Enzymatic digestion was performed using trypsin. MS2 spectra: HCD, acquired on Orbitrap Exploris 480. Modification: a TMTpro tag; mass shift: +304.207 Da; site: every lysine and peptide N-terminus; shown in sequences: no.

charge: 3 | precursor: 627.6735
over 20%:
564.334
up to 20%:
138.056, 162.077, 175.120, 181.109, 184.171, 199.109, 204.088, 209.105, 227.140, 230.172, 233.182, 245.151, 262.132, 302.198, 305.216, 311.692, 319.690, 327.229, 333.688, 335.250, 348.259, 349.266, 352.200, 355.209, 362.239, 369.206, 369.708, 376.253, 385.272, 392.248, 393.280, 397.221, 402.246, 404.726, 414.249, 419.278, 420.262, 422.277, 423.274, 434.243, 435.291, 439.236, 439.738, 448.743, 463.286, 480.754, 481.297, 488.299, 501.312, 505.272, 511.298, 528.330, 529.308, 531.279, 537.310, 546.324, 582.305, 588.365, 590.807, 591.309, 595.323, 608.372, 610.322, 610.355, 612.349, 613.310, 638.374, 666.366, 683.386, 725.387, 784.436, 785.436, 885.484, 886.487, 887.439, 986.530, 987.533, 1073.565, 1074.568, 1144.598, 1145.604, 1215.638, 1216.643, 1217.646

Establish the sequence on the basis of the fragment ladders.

For precursor m/z 627.6735 and charge 3+: neutral mass 1879.999 Da.

y series | from C-terminus | start H2O + H+ (19.018):
y1 175.120: +156.102 = R
y? 414.249: +239.129 = a stretch that the mass alone does not identify
y? 612.349: +198.100 = perhaps P + T (order unknown)
y? 683.386: +71.037 = A
y? 784.436: +101.050 = T
y? 885.484: +101.048 = T
y? 986.530: +101.046 = T
y? 1073.565: +87.035 = S
y? 1144.598: +71.033 = A
y? 1215.638: +71.040 = A
Remaining mass between the last y ion and MH+: 665.37 = a stretch that the mass alone does not identify

b ions, from the N-terminus, starting at a proton (1.007):
b1 392.248: +391.241 = S with the terminal +304.21
b2 529.308: +137.060 = H
b3 666.366: +137.058 = H

Partial sequence: SHHAASTTTA<198.100><239.129>R.

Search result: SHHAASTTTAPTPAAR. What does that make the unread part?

198.100 Da is PT, whose residues add up to 198.100.
239.129 Da is PAA, whose residues add up to 239.127.
The peptide's calculated mass is 1879.983 Da.

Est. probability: 99%
Fragment matches: 175.120 (y1+) | 414.249 (y4+) | 612.349 (y6+) | 683.386 (y7+) | 784.436 (y8+) | 885.484 (y9+) | 986.530 (y10+) | 1073.565 (y11+) | 1144.598 (y12+) | 1215.638 (y13+) | 392.248 (b1+) | 529.308 (b2+) | 666.366 (b3+) | 333.688 (b3++) | 369.206 (b4++) | 404.726 (b5++) | 397.221 (y4-NH3+) | 595.323 (y6-NH3+) | 434.243 (y9-H2O++) | 511.298 (b2-H2O+) | 439.236 (b6-H2O++) | 590.807 (b9-H2O++) | 501.312 (a2+) | 638.374 (a3+) | 305.216 (cleaved tag) | 439.738 (b6-H2O++ 13C) | 591.309 (b9-H2O++ 13C)